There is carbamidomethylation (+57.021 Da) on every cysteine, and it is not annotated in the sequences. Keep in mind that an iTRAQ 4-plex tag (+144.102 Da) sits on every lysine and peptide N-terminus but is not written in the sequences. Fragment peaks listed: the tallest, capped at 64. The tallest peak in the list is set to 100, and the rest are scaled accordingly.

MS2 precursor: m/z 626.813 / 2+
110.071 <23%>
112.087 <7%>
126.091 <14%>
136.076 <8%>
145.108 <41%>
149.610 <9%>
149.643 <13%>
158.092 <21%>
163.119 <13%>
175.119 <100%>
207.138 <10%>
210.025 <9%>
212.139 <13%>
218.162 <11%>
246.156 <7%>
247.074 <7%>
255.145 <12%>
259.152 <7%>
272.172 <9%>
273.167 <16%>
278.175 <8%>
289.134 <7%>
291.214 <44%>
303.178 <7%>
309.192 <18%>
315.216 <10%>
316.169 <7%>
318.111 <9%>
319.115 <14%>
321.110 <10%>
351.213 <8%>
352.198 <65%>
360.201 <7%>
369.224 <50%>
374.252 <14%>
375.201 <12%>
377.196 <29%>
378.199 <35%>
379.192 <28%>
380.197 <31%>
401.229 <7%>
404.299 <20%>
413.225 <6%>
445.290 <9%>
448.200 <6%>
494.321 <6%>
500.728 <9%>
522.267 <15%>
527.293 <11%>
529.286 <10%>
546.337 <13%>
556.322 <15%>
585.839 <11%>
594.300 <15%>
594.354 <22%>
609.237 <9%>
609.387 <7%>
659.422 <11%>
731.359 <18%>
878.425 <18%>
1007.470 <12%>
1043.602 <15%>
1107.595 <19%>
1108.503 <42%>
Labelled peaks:
175.119: y1
303.178: y2
594.300: y4
731.359: y5
878.425: y6
1007.470: y7
246.156: b1
375.201: b2
522.267: b3
158.092: y1-NH3
413.225: y3-H2O
218.162: a1
448.200: internal FHY
110.071: imm. H
112.087: imm. R-NH3
136.076: imm. Y
145.108: cleaved tag
Peptide: TEFHYQQR - 99%
Modifications: only the fixed ones; Elemental formula: C53[13C]3H81N16[15N]O16; Calculated monoisotopic mass: 1251.6118 Da; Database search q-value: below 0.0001; Taxon: Mus musculus; Order not fixed by the main ion series: Y5-Q6

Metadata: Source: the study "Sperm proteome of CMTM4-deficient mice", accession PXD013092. The sample originates from Mus musculus. Recorded for this sample: material: sperm; itraq mix: Cmtm4 knockout and wild type. The digest was prepared with trypsin. MS instrument: Q Exactive.